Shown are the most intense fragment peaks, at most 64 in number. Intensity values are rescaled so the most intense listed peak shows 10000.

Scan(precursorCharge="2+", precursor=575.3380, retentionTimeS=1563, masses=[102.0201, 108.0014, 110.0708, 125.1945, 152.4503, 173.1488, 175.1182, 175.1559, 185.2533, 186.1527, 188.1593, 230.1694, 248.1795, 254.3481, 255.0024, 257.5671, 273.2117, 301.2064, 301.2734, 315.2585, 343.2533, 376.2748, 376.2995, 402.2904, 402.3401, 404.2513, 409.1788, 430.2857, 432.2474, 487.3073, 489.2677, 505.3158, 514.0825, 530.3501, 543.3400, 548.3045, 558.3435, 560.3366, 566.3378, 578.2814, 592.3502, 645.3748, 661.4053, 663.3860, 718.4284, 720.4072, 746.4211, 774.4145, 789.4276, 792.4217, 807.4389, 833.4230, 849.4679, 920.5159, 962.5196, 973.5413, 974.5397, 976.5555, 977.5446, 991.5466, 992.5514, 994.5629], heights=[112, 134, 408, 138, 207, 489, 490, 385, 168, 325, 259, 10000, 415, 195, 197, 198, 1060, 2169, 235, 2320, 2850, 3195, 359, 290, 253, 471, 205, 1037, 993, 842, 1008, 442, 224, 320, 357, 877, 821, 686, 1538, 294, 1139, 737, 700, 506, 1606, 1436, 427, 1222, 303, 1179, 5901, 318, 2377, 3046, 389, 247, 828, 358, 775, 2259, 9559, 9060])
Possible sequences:
  (tmt)-AMGSPTK(tmt)	90%
Chemical formula: C44[13C]8H90N10[15N]2O14S; Intensity explained: 31%; Backbone bonds with an ion: 4 of 6; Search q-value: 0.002; From protein: AFP-like domain-containing protein (NANS, A0ABI7WSV0); Location: 272-278; Protein's organism: Felis catus; Measured neutral mass: 1148.661 Da; Stretches of unproven order: S4-T6
Fragment ions:
ion	m/z
whole tag	230.1694
a1	273.2117
b1	301.2064
y1	376.2748
a2	404.2513
b2	432.2474
b3	489.2677
precursor-H2O++	566.3378
y4	661.4053
y5	718.4284
y6	849.4679
Probably mixed in: (tmt)-ISGASEK(tmt), 2+, precursor 575.35. Ions: b2 430.2857, b3 487.3073, y2 505.3158, b4 558.3435, y3 592.3502, b5 645.3748, y4 663.3860, y5 720.4072, b6 774.4145, y6 807.4389

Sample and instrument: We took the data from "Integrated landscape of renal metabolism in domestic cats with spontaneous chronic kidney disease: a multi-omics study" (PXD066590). The sample analysed here came from Felis catus. Proteins were cut into peptides with trypsin. The instrument was Orbitrap Fusion Lumos.